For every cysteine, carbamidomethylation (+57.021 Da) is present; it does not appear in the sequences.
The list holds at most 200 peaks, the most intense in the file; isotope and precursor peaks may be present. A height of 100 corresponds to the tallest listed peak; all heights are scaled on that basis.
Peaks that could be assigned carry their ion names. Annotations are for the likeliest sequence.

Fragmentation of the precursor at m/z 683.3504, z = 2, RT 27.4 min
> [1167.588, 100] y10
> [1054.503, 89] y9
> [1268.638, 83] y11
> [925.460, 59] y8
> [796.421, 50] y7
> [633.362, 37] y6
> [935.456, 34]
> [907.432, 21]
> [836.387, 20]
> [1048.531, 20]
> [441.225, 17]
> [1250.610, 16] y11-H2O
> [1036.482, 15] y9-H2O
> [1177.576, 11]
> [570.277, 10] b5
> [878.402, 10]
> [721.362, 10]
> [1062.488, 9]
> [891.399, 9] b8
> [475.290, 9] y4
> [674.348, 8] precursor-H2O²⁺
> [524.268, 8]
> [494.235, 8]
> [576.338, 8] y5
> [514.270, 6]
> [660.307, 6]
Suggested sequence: PTLEEYGTNLTK
Match confidence: 99%
Lower-ranked matches: n/a
Modified residues: none
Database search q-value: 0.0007
Measured neutral mass: 1364.686 Da
Termini: one end was not made by the enzyme
Order not shown by the fragments: N9-K12

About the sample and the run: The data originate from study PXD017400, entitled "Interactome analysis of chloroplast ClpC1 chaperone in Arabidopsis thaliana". Sample species: Arabidopsis thaliana. Experimental condition: material: rosette leaf, StrepTactin affinity eluate. Digestion enzyme: trypsin. The mass spectrometer was Q Exactive.